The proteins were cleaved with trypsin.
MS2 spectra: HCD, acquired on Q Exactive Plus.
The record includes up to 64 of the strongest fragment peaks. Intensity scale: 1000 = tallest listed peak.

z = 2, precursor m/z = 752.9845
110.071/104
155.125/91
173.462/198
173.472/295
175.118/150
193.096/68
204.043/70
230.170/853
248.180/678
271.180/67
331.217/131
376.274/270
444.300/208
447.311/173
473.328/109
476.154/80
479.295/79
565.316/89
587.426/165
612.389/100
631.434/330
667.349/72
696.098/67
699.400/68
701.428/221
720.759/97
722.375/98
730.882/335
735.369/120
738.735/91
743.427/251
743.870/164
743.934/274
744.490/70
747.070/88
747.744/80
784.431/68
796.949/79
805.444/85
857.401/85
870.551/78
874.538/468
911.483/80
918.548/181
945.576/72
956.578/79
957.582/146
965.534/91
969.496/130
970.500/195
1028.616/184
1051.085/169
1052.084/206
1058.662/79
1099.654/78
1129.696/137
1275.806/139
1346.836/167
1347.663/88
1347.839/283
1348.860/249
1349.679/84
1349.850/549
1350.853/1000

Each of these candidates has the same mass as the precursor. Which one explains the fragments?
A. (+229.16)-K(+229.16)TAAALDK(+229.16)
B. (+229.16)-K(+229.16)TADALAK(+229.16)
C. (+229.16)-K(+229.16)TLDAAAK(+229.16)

B
In terms of matched b and y ions, the counts are 4 for A, 9 for B and 6 for C.

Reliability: very high, 99%
Peak annotations: 230.17: whole tag, 376.27: y1, 447.31: y2, 587.43: b1, 631.43: y4, 874.54: b4, 918.55: y7, 945.58: b5, 1058.66: b6, 1129.70: b7